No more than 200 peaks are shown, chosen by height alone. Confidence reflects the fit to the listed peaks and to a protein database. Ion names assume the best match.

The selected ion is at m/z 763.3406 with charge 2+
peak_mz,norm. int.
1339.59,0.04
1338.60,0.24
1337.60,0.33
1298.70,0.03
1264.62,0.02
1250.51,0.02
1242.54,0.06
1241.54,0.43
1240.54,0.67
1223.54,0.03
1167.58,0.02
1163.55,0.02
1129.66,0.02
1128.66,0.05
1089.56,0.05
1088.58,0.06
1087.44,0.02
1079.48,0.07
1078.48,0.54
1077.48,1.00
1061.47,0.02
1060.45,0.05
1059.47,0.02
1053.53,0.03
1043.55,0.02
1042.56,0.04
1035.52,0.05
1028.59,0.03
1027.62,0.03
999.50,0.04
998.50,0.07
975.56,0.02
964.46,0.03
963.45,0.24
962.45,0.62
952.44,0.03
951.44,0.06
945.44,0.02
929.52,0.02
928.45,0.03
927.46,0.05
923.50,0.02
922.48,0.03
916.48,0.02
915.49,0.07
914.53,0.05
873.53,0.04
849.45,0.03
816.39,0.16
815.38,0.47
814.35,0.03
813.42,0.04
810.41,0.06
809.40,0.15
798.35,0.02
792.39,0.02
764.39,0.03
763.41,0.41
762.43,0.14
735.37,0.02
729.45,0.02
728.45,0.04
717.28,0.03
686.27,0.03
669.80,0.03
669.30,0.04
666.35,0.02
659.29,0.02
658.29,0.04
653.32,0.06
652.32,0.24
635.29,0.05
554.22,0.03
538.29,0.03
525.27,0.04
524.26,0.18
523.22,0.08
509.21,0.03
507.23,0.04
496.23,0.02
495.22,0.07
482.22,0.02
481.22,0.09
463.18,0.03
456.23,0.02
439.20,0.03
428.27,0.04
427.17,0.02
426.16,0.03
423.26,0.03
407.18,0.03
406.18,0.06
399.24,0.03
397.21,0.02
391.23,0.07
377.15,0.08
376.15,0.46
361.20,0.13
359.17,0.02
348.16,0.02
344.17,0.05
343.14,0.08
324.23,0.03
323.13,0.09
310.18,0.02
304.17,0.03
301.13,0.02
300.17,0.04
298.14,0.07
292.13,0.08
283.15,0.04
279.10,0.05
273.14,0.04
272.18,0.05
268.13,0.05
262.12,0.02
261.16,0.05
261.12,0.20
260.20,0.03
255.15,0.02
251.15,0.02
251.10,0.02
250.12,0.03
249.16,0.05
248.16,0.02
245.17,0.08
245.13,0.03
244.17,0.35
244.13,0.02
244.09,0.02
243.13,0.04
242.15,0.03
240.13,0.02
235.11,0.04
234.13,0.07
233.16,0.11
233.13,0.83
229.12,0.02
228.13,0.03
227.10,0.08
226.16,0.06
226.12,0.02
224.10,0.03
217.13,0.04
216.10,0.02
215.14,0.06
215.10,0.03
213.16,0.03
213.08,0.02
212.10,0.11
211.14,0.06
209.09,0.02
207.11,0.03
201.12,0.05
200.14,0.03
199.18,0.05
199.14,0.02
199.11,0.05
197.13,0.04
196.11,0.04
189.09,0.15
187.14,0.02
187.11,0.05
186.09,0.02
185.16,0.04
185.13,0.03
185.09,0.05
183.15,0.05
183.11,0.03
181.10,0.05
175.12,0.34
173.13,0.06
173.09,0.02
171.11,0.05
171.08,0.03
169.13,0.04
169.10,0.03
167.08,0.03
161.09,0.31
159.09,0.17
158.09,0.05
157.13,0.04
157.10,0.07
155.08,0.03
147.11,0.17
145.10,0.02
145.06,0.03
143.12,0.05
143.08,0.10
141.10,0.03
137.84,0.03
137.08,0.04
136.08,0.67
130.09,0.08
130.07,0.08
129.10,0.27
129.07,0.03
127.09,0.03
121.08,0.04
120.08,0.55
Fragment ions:
175.12 y1 +R
361.20 y2 +W
524.26 y3 +Y
652.32 y4 +Q
815.38 y5 +Y
962.45 y6 +F
1077.48 y7 +D
1240.54 y8 +Y
1337.60 y9 +P
669.30 y9 2+
189.09 b2 +TS
158.09 y1-NH3
344.17 y2-NH3
507.23 y3-NH3
635.29 y4-NH3
798.35 y5-NH3
1059.47 y7-H2O
1060.45 y7-NH3
171.08 b2-H2O
268.13 b3-H2O
161.09 a2
157.10 internal SP-CO
167.08 internal SP-H2O
185.09 internal SP
233.13 internal PY-CO
251.10 internal YD-CO
261.12 internal PY
279.10 internal YD
292.13 internal YQ
348.16 internal SPY
376.15 internal PYD
439.20 internal FYQ
523.22 internal PYDF
814.35 internal PYDFYQ
120.08 imm F
136.08 imm Y
159.09 imm W
121.08 imm F M+1
137.08 imm Y M+1
234.13 internal PY-CO M+1
377.15 internal PYD M+1
525.27 y3 M+1
653.32 y4 M+1
669.80 y9 2+ M+1
816.39 y5 M+1
963.45 y6 M+1
964.46 y6 M+2
1078.48 y7 M+1
1079.48 y7 M+2
1241.54 y8 M+1
1242.54 y8 M+2
1338.60 y9 M+1
1339.59 y9 M+2
Proposed sequence: TSPYDFYQYWR - 0.99
Modified residues: none; Molecular formula: C74H92N16O20; Calculated monoisotopic mass: 1524.6674 Da; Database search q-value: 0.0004; Order not fixed by the main ion series: T1-S2

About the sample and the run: Cleavage enzyme: trypsin. Which instrument and fragmentation? Q Exactive HF and HCD.